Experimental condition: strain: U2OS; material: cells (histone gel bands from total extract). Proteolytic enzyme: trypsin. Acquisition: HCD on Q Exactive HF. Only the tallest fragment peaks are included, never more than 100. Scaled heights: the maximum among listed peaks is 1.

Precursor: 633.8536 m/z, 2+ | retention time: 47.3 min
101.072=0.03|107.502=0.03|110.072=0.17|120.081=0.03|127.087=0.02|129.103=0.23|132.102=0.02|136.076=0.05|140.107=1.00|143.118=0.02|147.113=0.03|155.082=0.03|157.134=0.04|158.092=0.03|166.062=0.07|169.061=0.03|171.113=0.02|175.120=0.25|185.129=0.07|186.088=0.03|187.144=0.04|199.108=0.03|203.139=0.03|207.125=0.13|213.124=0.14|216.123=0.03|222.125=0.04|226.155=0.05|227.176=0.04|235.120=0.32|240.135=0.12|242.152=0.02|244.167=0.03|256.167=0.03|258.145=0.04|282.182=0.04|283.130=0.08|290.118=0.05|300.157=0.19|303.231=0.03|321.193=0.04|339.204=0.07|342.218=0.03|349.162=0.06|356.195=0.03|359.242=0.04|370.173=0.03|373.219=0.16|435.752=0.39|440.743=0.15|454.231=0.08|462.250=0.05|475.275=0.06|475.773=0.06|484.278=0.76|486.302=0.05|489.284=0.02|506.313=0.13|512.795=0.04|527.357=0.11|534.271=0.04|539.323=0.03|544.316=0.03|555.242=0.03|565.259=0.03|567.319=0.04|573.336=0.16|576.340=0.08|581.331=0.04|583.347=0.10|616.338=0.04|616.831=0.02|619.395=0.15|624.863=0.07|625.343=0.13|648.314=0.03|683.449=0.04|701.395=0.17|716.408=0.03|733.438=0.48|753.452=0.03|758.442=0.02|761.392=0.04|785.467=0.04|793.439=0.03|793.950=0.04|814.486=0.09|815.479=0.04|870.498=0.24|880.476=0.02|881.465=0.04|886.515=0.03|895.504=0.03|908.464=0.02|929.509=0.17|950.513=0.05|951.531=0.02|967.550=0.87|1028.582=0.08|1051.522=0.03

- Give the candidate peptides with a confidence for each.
  - DK[+56.0262]PHNIFK[+56.0262]R, probability 90%

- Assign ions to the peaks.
  110.07,immonium H
120.08,immonium F
158.09,y1-NH3+
175.12,y1+
207.13,int. PH-CO
235.12,int. PH
282.18,int. K[+56.0262]P
283.13,b2-NH3+
300.16,b2+
342.22,y2-NH3+
349.16,int. PHN
359.24,y2+
435.75,y6++
462.25,int. PHNI
484.28,y7++
489.28,y3-NH3+
506.31,y3+
534.27,b4+
576.34,y8++
619.40,y4+
625.34,prec-NH3++
648.31,b5+
716.41,y5-NH3+
733.44,y5+
761.39,b6+
793.44,int. PHNIFK[+56.0262]
870.50,y6+
880.48,a7+
908.46,b7+
967.55,y7+

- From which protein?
  DnaJ homolog subfamily B member 1 (DNAJB1, P25685), residues 241 to 249.

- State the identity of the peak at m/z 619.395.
  It is y4+ at m/z 619.395: the last 4 residues (IFKR), charge 1+.

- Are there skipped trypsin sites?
  No missed cleavages.